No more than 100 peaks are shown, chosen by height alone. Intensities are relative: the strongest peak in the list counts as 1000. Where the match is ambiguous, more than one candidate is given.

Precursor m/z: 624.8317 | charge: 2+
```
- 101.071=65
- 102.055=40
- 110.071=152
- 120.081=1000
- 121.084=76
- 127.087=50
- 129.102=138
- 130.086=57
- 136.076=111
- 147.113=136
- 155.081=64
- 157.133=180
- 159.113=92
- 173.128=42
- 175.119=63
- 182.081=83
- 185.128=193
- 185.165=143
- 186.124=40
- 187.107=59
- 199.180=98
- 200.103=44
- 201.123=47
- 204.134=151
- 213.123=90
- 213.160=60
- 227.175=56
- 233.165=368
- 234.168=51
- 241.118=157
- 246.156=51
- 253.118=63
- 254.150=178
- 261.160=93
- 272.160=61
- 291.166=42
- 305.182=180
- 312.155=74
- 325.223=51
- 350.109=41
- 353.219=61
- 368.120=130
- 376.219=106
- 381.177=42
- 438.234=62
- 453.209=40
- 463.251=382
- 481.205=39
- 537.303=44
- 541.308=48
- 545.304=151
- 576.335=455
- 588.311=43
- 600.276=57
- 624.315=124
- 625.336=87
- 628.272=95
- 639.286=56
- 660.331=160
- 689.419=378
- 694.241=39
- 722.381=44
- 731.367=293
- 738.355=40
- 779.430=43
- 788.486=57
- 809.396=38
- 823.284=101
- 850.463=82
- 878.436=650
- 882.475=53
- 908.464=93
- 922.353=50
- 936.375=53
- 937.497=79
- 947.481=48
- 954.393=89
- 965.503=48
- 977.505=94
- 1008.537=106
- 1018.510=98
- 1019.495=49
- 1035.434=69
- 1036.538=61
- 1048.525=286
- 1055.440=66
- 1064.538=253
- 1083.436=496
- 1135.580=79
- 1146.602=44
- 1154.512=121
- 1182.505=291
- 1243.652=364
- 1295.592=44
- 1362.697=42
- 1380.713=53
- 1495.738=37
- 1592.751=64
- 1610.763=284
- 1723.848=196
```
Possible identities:
1. LASVFADGLEAR: firm
Precursor error: -1.7 ppm
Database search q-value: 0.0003
Matched peaks: 175.12 y1, 246.16 y2, 545.30 y5, 660.33 y6, 731.37 y7, 878.44 y8, 977.51 y9, 1064.54 y10, 1135.58 y11, 185.13 b2, 272.16 b3, 254.15 b3-H2O, 353.22 b4-H2O, 157.13 a2, 102.06 imm E, 120.08 imm F, 121.08 imm F+i

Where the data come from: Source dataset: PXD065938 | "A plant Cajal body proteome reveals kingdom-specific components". The analysed material came from Nicotiana benthamiana. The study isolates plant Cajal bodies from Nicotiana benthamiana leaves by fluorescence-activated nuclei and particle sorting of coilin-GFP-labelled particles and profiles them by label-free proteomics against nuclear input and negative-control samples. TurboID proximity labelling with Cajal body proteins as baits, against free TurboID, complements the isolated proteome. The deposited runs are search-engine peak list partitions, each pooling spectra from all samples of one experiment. Experimental condition: material: leaf nuclear fractions and isolated Cajal bodies; extract: fluorescence-activated sorted nuclei and particles, crosslink reversed; method: label-free, Orbitrap Exploris 480, top20 HCD; pooled peak list. Proteins were cut into peptides with trypsin. Where isotope peaks gave a fragment's charge, it was converted to its singly charged m/z.